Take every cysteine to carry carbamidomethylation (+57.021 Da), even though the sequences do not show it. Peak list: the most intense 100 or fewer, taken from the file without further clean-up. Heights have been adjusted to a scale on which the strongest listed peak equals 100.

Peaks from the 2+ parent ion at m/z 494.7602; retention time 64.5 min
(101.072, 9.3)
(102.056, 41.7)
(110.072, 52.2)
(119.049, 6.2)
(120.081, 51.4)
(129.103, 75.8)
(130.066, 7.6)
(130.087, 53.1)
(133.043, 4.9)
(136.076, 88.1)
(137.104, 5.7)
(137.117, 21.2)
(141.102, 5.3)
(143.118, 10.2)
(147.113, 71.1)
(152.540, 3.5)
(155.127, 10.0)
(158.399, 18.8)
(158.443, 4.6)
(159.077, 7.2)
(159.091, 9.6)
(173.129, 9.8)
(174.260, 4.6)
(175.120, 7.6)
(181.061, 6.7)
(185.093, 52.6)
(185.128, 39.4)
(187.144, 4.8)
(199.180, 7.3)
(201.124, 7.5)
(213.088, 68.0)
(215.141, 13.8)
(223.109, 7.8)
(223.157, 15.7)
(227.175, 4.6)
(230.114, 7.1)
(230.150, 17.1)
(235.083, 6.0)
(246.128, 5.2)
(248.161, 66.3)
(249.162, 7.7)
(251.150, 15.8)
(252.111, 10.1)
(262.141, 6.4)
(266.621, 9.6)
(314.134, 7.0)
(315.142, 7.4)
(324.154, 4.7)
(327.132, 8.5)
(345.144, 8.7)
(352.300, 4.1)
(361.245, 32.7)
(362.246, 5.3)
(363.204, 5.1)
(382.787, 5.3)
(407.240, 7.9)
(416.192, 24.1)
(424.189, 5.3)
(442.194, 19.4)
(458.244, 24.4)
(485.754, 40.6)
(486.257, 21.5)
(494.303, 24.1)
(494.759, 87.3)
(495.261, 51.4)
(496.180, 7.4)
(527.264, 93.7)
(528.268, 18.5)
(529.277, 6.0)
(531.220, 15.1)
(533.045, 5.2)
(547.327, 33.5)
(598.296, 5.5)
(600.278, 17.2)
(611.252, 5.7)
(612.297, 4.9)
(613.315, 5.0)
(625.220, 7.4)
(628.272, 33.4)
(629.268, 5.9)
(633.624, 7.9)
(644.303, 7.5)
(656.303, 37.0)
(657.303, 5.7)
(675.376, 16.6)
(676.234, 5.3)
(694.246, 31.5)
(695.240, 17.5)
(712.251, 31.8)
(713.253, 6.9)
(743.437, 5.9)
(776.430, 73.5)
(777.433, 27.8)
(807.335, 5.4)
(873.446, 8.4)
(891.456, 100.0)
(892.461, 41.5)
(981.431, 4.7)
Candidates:
- PDTQWITK (0.99)
Molecular formula: C45H69N11O14 | Theoretical neutral mass: 987.5025 Da | Precursor error: +3.3 ppm | Protein match: Large ribosomal subunit protein eL15 (RPL15, P61313) | Protein's organism: Homo sapiens | Residues the ladder does not order: none
Fragment matches: 147.113 y1+; 248.161 y2+; 361.245 y3+; 547.327 y4+; 675.376 y5+; 776.430 y6+; 891.456 y7+; 213.088 b2+; 314.134 b3+; 442.194 b4+; 628.272 b5+; 129.103 y1-H2O+; 130.087 y1-NH3+; 230.150 y2-H2O+; 873.446 y7-H2O+; 424.189 b4-H2O+; 611.252 b5-NH3+; 185.093 a2+; 600.278 a5+; 485.754 precursor-H2O++; 494.759 precursor++; 187.144 internal IT-CO; 215.141 internal IT; 230.114 internal TQ; 327.132 internal DTQ-H2O; 345.144 internal DTQ; 416.192 internal TQW; 529.277 internal TQWI; 531.220 internal DTQW; 101.072 imm. Q; 159.091 imm. W; 249.162 y2+ isotope; 362.246 y3+ isotope; 486.257 precursor-H2O++ isotope; 495.261 precursor++ isotope; 777.433 y6+ isotope; 892.461 y7+ isotope

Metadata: The sample was sourced from Homo sapiens. Fragmentation type: HCD.